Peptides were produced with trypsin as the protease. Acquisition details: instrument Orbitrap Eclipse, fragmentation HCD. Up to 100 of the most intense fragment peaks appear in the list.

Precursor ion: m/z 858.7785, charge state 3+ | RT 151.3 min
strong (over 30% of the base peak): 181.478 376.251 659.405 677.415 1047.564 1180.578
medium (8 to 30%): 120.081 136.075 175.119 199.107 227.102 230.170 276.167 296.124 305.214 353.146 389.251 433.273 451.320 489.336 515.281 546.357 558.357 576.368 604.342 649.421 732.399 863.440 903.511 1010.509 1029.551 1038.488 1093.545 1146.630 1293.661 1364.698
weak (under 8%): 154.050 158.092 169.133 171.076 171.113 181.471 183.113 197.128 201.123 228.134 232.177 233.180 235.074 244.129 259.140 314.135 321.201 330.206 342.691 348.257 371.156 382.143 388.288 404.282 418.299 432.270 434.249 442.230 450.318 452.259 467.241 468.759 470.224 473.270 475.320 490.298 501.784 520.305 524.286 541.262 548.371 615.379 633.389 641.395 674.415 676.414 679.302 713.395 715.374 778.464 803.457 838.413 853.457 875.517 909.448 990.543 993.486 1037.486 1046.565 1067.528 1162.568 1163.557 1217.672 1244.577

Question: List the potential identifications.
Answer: [+304.2071]-ALSTPESGVALSM[+15.9949]FMQNTLTR
Assignment confidence: secure

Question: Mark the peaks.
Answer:
175.119 y1
276.167 y2
389.251 y3
490.298 y4
604.342 y5
732.399 y6
863.440 y7
1010.509 y8
1244.577 y10
376.251 b1
489.336 b2
576.368 b3
677.415 b4
903.511 b6
990.543 b7
1047.564 b8
1146.630 b9
1217.672 b10
158.092 y1-NH3
259.140 y2-NH3
473.270 y4-NH3
715.374 y6-NH3
993.486 y8-NH3
1093.545 y9-CH4SO
1180.578 y10-CH4SO
1293.661 y11-CH4SO
1364.698 y12-CH4SO
558.357 b3-H2O
659.405 b4-H2O
1029.551 b8-H2O
348.257 a1
548.371 a3
649.421 a4
875.517 a6
171.113 int(VA)
183.113 int(LS-H2O)
199.107 int(TP)
201.123 int(LS)
227.102 int(PE)
228.134 int(GVA)
235.074 int(SM[+15.9949])
244.129 int(SGV)
296.124 int(PES-H2O)
314.135 int(PES)
371.156 int(PESG)
382.143 int(SM[+15.9949]F)
470.224 int(PESGV)
541.262 int(PESGVA)
120.081 imm F
305.214 tag ion